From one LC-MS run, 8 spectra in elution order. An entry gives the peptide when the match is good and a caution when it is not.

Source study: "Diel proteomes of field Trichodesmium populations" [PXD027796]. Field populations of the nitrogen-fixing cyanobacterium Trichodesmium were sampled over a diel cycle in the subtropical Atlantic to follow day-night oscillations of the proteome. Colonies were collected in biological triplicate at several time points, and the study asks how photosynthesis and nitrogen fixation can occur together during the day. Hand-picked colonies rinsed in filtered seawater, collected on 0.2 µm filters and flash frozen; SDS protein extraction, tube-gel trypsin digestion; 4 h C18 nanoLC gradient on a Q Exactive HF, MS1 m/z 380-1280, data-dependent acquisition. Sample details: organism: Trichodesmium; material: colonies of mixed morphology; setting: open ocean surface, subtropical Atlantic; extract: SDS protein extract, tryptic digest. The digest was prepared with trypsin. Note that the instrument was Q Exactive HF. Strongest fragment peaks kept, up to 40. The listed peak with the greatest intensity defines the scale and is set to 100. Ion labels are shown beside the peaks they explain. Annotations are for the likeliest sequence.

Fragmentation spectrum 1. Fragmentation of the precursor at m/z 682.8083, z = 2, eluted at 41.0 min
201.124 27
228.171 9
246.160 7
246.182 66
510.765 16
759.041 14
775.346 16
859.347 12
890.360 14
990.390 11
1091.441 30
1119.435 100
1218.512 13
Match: unidentified

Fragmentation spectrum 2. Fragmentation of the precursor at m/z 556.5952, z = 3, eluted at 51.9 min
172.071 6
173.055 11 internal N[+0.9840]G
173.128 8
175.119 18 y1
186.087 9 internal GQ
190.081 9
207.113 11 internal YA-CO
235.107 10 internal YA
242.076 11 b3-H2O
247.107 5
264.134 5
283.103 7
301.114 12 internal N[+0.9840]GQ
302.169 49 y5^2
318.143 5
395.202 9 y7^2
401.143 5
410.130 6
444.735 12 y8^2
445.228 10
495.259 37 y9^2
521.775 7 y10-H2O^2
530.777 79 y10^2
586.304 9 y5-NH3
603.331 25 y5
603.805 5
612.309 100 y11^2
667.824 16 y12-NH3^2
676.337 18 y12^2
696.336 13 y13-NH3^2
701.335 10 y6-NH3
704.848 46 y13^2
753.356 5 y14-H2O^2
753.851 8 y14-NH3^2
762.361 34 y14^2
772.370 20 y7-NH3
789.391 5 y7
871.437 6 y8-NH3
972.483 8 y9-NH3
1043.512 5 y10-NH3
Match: GSN[+0.9840]GQYATVADSANRR
Est. probability: 0.99
Bond coverage: 10 of 15

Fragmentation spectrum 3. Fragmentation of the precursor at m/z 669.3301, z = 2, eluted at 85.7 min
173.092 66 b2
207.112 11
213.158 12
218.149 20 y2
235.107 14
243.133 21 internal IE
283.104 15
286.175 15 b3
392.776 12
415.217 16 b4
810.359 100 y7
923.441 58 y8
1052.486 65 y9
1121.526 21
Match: TAIELPENTEAK, carrying a sodium ion in place of a proton (+21.982 Da) at an undetermined site
Est. probability: 0.40
Next best: something unlisted (prob. 0.60)

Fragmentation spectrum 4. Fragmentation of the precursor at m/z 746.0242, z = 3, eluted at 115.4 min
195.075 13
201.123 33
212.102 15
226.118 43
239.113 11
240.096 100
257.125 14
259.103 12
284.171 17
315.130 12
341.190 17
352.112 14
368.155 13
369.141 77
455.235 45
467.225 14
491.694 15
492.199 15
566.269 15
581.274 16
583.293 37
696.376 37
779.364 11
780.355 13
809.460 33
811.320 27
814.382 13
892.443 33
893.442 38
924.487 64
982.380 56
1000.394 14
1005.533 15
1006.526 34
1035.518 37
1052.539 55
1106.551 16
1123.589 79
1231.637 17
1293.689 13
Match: unassigned

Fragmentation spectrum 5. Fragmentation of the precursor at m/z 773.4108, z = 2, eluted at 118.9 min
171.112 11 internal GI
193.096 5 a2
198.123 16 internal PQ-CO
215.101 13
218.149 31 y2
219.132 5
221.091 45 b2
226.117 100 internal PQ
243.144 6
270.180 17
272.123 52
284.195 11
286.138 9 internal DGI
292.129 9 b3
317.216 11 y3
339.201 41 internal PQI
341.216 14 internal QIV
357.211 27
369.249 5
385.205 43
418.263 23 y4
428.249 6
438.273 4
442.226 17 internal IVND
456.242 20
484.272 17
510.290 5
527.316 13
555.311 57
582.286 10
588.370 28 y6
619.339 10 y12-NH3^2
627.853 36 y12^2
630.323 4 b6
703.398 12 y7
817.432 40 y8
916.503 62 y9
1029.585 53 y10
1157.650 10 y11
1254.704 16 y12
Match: YGAPQIVNDGITVAK
Est. probability: 0.90
Bond coverage: 11 of 14

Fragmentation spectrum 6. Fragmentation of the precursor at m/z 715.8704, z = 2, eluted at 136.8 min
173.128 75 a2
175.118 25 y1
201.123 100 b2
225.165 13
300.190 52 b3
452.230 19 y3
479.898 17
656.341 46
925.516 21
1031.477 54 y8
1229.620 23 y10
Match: SIVVSTYLDNYR isolated at M+1
Est. probability: 0.90
Bond coverage: 5 of 11

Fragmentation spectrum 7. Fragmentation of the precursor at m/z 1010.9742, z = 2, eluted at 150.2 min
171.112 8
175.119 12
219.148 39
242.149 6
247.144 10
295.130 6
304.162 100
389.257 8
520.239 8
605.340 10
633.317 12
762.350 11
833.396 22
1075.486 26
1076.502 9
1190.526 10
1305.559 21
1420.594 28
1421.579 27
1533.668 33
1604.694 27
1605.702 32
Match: unknown

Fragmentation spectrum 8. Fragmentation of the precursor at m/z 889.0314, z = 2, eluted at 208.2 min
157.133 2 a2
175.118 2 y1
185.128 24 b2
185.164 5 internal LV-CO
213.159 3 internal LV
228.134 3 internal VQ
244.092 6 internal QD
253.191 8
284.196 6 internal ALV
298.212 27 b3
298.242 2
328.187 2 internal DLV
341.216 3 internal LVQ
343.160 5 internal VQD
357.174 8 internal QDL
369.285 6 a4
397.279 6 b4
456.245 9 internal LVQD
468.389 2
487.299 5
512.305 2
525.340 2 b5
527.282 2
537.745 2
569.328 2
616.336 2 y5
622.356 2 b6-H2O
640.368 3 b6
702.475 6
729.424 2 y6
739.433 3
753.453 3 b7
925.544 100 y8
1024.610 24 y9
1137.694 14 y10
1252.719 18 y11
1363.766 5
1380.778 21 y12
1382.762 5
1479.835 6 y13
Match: IALVQDLVPVLE[+14.0157]QVAR
Est. probability: 0.70
Next best: IALVQDLVPVLEQVAR[+14.0157] (prob. 0.10); something unlisted (prob. 0.20)